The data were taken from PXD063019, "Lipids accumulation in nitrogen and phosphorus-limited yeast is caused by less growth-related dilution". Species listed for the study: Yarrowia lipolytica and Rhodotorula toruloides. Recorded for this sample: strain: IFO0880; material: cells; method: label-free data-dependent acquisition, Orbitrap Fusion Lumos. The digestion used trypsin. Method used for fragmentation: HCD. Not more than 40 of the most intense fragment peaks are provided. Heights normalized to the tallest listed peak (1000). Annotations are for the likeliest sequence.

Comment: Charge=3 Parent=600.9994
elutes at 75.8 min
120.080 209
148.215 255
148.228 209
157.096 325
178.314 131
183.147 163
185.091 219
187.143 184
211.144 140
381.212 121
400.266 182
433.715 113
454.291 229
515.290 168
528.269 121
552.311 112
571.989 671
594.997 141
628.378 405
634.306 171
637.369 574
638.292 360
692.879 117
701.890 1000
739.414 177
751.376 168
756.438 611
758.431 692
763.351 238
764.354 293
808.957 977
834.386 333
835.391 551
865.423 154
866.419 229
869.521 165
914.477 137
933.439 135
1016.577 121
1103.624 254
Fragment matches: 400.266: y3 +RPK | 515.290: y4 +D | 628.378: y5 +L | 756.438: y6 +Q | 869.521: y7 +I | 1016.577: y8 +F | 1103.624: y9 +S | 552.311: y9^2+ | 637.369: y11^2+ +GL | 701.890: y12^2+ +E | 758.431: y13^2+ +L | 808.957: y14^2+ +T | 571.989: y15^3+ +P | 185.091: b2 +SP | 528.269: b5 +TLE | 739.414: y6-NH3 | 692.879: y12-H2O^2+ | 381.212: b4-H2O | 157.096: a2 | 594.997: precursor-H2O^3+ | 120.080: Imm-F
Plausible peptides:
#1 SPTLEGLSFIQLDRPK - 0.99
Chemical formula: C81H133N21O25; Explained intensity: 64%; Bonds covered: 12 of 15; Protein: BY PROTMAP: gi|472584382|gb|EMS21976.1| methylglutaconyl-CoA hydratase [Rhodosporidium toruloides NP11] gi|647395281|emb|CDR36577.1| RHTO0S02e04016g1_1 [Rhodosporidium toruloides] (FGENESH: predicted gene_8.381, A0A0K3CJG2)
Looks chimeric with: DHASVQINVAEVDESGK, charge 3, m/z 599.96; its peaks: 634.306: y6 | 638.292: b6 | 751.376: b7 | 763.351: y7 | 834.386: y8 | 865.423: b8